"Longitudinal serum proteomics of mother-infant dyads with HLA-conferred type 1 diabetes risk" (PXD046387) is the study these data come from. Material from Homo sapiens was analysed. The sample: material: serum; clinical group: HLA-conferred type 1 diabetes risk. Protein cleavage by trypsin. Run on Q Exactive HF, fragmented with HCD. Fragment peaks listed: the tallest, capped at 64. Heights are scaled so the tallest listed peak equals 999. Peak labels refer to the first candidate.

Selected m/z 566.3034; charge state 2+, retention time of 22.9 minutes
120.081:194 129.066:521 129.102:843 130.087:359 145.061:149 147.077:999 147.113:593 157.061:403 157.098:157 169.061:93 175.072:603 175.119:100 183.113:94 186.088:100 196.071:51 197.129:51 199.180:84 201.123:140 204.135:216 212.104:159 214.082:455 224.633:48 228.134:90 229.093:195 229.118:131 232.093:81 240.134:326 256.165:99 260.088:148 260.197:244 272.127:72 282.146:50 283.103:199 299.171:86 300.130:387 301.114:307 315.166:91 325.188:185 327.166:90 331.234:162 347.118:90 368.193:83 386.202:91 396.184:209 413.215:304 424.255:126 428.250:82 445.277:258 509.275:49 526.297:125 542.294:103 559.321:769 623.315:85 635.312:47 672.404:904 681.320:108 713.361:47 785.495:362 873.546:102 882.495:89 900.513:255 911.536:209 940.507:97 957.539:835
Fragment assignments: 147.077 (a2) | 672.404 (y6) | 129.102 (y1-18) | 957.539 (y9) | 559.321 (y5) | 175.072 (b2) | 147.113 (y1) | 214.082 (b3-18) | 157.061 (b2-18) | 300.130 (int NNA) | 785.495 (y7) | 130.087 (y1-17) | 413.215 (int LNNA) | 445.277 (y4) | 900.513 (y8) | 260.197 (y2) | 229.093 (int NN) | 331.234 (y3) | 145.061 (int SG) | 260.088 (int SGS[+27.9949]) | 201.123 (int S[+27.9949]L-28) | 229.118 (int S[+27.9949]L) | 542.294 (y5-17) | 186.088 (int NA) | 940.507 (y9-17) | 347.118 (b4) | 228.134 (int LN) | 882.495 (y8-18) | 299.171 (int NAI) | 428.250 (y4-17) | 232.093 (b3)
Best match: SSGS[+27.9949]LLNNAIK (prob. 0.90)
Modified residues: formylation on S4
Formula: C47H82N14O18
Theoretical neutral mass: 1130.5932 Da
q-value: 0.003
Precursor neutral mass: 1130.592 Da
Residues the ladder does not order: none